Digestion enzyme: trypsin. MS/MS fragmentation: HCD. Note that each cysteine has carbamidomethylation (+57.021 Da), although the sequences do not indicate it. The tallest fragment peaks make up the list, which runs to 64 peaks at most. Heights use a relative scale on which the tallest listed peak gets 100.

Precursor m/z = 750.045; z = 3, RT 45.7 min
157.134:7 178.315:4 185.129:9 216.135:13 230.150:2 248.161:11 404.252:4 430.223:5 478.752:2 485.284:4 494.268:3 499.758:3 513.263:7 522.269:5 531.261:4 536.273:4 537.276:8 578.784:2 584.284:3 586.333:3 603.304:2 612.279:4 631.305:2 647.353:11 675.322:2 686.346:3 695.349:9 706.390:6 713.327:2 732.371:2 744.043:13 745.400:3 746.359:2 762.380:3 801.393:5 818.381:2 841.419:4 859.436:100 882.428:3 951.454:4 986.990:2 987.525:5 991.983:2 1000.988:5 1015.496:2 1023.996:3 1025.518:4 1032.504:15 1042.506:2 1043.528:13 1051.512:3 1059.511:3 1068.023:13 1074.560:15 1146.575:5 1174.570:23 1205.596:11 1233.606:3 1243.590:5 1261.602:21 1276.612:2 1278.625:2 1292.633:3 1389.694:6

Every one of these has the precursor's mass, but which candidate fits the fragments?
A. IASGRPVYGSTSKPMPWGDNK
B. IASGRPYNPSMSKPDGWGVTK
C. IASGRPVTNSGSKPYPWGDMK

B - IASGRPYNPSMSKPDGWGVTK.

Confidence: confident
Identified fragments: y2 +TK 248.16, y4 +GV 404.25, y6 +GW 647.35, y7 +D 762.38, y9 +KP 987.53, y9++ 494.27, y10 +S 1074.56, y11 +M 1205.60, y11++ 603.30, y12 +S 1292.63, y16++ 882.43, y19++ +SGR 1032.50, y20++ +A 1068.02, b2 +IA 185.13, b5 +SGR 485.28, b7 +PY 745.40, b8 +N 859.44, b8++ 430.22, b9++ +P 478.75, b10 +S 1043.53, b10++ 522.27, b11 +M 1174.57, b12 +S 1261.60, b12++ 631.31, b13 +K 1389.69, b13++ 695.35, b15++ +PD 801.39, b18++ +GWG 951.45, b19++ +V 1000.99, b20++ +T 1051.51, y2-H2O 230.15, y19-NH3++ 1024.00, y20-NH3++ 1059.51, b10-H2O 1025.52, b10-H2O++ 513.26, b11-H2O++ 578.78, b12-H2O 1243.59, b13-H2O++ 686.35, b19-H2O++ 991.98, b20-H2O++ 1042.51, a2 157.13, a11 1146.58, a12 1233.61, precursor-H2O+++ 744.04, int(SK) 216.14, int(PSMSK) 531.26, int(PDGWGV) 612.28